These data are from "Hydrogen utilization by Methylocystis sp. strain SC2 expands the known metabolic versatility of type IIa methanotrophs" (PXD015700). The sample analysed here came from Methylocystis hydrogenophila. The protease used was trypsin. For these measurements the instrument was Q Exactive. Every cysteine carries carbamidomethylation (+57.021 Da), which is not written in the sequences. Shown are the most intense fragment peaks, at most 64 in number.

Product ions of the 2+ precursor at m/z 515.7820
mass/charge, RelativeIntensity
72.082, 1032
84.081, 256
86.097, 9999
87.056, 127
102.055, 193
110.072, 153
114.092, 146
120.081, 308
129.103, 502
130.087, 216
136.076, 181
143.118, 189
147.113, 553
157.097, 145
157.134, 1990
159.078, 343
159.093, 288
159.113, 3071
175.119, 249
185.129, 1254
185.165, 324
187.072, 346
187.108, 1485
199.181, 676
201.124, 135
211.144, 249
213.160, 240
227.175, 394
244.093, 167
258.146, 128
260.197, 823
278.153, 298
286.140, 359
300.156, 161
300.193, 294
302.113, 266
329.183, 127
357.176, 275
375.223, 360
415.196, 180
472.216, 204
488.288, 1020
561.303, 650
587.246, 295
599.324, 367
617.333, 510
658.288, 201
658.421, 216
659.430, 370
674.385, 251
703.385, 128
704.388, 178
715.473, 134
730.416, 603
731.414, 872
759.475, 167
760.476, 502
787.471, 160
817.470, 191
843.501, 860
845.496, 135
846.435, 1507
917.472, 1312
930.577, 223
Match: IADGIWDIK
Confidence in the match: 0.99
Modifications: none
Formula: C48H75N11O14
Mass error: -0.0 ppm
Share of listed intensity explained: 59%
Cleavages seen: 8 of 8
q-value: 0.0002
Precursor neutral mass: 1029.549 Da
Identified fragments: immonium K-17 (84.08); immonium L/I (86.10); y1-18 (129.10); y1-17 (130.09); y1 (147.11); a2 (157.13); int. AD-28 (159.08); immonium W (159.09); b2 (185.13); int. AD (187.07); int. ADG (244.09); y2 (260.20); int. DGI (286.14); b3 (300.16); int. WD (302.11); y5-17^2 (329.18); b4 (357.18); y3 (375.22); int. IWD (415.20); int. DGIW (472.22); y4 (561.30); y5 (674.39); y6 (731.41); y7 (846.44); y8 (917.47)